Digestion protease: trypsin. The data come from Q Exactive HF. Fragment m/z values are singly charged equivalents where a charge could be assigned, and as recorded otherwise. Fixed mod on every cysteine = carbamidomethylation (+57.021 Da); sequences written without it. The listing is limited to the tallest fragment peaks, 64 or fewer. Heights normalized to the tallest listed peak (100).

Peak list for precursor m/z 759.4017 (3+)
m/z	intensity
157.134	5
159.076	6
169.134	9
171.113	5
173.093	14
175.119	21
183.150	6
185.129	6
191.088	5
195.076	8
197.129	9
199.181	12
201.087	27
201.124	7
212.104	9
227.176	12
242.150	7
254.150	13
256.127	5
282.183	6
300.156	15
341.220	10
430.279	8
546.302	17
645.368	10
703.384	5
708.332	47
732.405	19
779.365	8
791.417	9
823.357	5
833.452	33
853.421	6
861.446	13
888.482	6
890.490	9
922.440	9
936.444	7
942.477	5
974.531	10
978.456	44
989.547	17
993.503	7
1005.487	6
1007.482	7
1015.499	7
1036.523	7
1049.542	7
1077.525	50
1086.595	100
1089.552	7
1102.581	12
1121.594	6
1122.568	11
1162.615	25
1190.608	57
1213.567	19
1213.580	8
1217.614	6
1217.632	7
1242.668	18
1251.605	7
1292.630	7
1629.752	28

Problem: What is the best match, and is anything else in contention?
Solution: {"LADRYETEVIPGVTSVSAAAAR": 0.99}

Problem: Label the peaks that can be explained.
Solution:
mz,ion
1086.595,y_12
1190.608,b_10
1077.525,b_9
978.456,b_8
833.452,y_9
1162.615,a_10
175.119,y_1
732.405,y_8
546.302,y_6
989.547,y_11
300.156,b_3
254.150,internal-PGV
645.368,y_7
201.124,internal-VT
159.076,internal-SA
185.129,b_2
157.134,a_2

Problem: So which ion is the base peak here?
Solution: The peak at m/z 1086.595 is assigned to y_12, which represents the last 12 residues (PGVTSVSAAAAR), charge 1+.